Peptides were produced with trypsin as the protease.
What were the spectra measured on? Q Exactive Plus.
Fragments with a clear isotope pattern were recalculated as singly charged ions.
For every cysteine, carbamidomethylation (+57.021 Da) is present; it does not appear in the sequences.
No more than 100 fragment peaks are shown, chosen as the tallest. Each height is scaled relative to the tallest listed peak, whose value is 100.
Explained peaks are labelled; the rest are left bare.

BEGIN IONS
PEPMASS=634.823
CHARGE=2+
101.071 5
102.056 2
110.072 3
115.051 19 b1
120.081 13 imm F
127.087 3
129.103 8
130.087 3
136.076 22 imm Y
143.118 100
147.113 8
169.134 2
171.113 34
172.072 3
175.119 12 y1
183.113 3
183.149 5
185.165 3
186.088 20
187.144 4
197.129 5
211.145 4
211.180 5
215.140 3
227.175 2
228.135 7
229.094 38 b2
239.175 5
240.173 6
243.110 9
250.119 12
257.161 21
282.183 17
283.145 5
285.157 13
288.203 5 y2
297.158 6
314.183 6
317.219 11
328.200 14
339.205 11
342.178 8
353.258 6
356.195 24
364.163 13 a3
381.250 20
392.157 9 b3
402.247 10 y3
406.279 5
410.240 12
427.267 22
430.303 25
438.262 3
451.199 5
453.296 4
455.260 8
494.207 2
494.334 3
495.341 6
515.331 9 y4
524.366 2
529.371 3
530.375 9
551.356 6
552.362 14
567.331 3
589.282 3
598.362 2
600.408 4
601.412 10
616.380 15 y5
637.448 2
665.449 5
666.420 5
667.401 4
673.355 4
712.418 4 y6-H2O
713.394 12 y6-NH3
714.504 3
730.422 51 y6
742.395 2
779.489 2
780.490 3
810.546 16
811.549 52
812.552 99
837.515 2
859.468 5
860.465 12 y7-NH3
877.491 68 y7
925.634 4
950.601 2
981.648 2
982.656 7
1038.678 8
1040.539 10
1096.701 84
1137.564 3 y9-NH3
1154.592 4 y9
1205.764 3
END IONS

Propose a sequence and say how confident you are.
(+43.01)-ANYFNTLNLR
Est. probability: 90%

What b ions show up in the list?
b1, b2 and b3.

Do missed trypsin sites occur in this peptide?
Zero.

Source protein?
Ketol-acid reductoisomerase (NADP(+)) (ilvC, A0A144QET5), residues 2 to 11 (shared; other genes: 1).

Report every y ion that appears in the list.
y1, y2, y3, y4, y5, y6, y7 and y9.